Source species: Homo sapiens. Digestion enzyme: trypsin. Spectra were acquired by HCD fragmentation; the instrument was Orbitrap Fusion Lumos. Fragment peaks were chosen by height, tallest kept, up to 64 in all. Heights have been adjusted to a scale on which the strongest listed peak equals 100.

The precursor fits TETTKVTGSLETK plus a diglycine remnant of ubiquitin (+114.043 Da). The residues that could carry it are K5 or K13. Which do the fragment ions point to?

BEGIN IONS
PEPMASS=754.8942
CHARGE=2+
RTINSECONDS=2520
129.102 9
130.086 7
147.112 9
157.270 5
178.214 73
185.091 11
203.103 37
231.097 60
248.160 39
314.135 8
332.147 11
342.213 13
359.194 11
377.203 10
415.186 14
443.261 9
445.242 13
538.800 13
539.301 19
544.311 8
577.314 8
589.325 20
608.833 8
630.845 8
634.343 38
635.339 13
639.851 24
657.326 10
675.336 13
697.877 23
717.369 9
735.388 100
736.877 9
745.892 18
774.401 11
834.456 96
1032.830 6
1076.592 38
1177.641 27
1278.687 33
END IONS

The modification resides on K5; written in full, TETTK[GG]VTGSLETK. Ion evidence (y2 at 248.160, y7 at 735.388 and y8 at 834.456) fits K5, not K13.

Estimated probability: 0.99
Annotated peaks: 129.102 y1-H2O | 130.086 y1-NH3 | 147.112 y1 | 203.103 a2 | 231.097 b2 | 248.160 y2 | 314.135 b3-H2O | 332.147 b3 | 342.213 int. K[GG]V | 359.194 y3-H2O | 377.203 y3 | 415.186 b4-H2O | 443.261 int. TK[GG]V | 445.242 int. TTK[GG] | 538.800 y9++ | 544.311 int. TTK[GG]V | 577.314 y5 | 589.325 y10++ | 630.845 y11-H2O++ | 634.343 y6 | 639.851 y11++ | 657.326 b5-H2O | 675.336 b5 | 717.369 y7-H2O | 735.388 y7 | 745.892 p-H2O++ | 774.401 b6 | 834.456 y8 | 1076.592 y9 | 1177.641 y10 | 1278.687 y11